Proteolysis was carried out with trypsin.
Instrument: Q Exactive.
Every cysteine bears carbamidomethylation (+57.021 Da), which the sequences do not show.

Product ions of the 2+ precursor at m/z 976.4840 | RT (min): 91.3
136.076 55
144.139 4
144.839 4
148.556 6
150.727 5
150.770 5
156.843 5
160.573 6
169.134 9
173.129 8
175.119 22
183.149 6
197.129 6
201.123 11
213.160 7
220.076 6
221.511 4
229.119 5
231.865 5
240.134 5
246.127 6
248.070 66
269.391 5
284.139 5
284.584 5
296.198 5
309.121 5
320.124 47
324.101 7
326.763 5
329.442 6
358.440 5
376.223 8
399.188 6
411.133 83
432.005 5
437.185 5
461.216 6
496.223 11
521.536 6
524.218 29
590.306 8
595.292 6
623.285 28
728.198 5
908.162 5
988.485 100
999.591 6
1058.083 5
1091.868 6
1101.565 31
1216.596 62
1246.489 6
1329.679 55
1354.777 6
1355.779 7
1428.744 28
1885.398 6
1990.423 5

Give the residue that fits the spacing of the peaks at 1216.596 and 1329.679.
The gap amounts to 113.083; the matching residue is leucine or isoleucine (L/I) at residue mass 113.084.

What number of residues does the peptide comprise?
Length: 17 residues.

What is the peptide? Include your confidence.
SCYIVIDIPTAEWSAAR
Chance of being right: 99%

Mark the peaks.
y1	175.12
y5	590.31
y9	988.49
y10	1101.57
y11	1216.60
y12	1329.68
y13	1428.74
b2	248.07
b3	411.13
b4	524.22
b5	623.29
a2	220.08
a4	496.22
a5	595.29
internal ID-CO	201.12
internal IV	213.16
internal ID	229.12
internal CY	324.10
internal YIV	376.22
internal PTAE	399.19
internal CYI	437.19
immonium Y	136.08

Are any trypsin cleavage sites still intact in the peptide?
None present.

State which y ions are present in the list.
y1, y5, y9, y10, y11, y12 and y13.

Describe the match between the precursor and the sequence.
The deviation from the calculated m/z of 976.4828 is +1.3 ppm.

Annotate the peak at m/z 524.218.
Ion: b4. m/z: 524.218. Corresponds to the first 4 residues (SCYI), charge 1+.